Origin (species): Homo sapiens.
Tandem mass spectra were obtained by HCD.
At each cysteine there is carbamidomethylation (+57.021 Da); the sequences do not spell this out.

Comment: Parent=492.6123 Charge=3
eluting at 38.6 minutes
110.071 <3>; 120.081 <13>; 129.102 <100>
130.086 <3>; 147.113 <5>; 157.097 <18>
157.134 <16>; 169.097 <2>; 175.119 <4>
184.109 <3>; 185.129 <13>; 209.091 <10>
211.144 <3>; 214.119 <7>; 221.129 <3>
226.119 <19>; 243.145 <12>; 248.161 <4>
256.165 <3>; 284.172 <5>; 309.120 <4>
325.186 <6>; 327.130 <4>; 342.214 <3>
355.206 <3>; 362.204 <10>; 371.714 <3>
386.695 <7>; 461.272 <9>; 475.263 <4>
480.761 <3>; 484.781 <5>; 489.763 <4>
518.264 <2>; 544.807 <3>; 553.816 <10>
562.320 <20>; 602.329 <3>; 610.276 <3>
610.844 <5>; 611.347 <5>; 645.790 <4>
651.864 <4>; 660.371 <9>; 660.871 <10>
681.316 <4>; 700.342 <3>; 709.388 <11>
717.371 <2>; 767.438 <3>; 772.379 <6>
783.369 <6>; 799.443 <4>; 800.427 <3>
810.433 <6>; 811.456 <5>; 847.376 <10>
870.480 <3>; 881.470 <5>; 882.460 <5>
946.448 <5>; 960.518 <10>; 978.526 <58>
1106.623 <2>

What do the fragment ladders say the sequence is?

The precursor at m/z 492.6123, charge 3+, has a neutral mass of 1474.815 Da.

y ladder from the C-terminus, baseline water + proton = 19.018:
y1 147.113: +128.095 = K
y2 248.161: +101.048 = T
y3 362.204: +114.043 = N
y4 461.272: +99.068 = V
y5 562.320: +101.048 = T
y6 709.388: +147.068 = F
y7 810.433: +101.045 = T
y8 881.470: +71.037 = A
y9 978.526: +97.056 = P
y10 1106.623: +128.097 = K
The gap from the last y ion to the whole peptide (MH+) is 369.20, which corresponds to a gap (residues unknown)

b ladder as read from the N-terminus, with a proton (1.007) as the base:
b 157.097: +156.090 = a gap consistent with R, or G + V
b 256.165: +99.068 = V
b 767.438: +511.273 = a gap (residues unknown)

Across the two ladders, b 256.165 to the complement of y 1106.623: 114.04 = N

That gives [156.090 Da]VNKPATFTVNTK; these steps do not settle the rest.

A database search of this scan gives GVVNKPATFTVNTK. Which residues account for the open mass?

Gap 156.090 -> GV (156.090)
Total: 1474.814 Da calculated, 1474.815 Da from the precursor.

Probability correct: 99%
Interpreted peaks:
147.113 → y1
248.161 → y2
362.204 → y3
461.272 → y4
562.320 → y5
709.388 → y6
810.433 → y7
881.470 → y8
978.526 → y9
489.763 → y9 2+
1106.623 → y10
553.816 → y10 2+
610.844 → y11 2+
660.371 → y12 2+
157.097 → b2
256.165 → b3
767.438 → b8
130.086 → y1-NH3
960.518 → y9-H2O
480.761 → y9-H2O 2+
544.807 → y10-H2O 2+
602.329 → y11-NH3 2+
651.864 → y12-NH3 2+
325.186 → b7-NH3 2+
129.102 → a2
169.097 → int(PA)
214.119 → int(VN)
243.145 → int(NK)
342.214 → int(VNK)
518.264 → int(PATFT)
120.081 → imm. F
611.347 → y11 2+ isotope
660.871 → y12 2+ isotope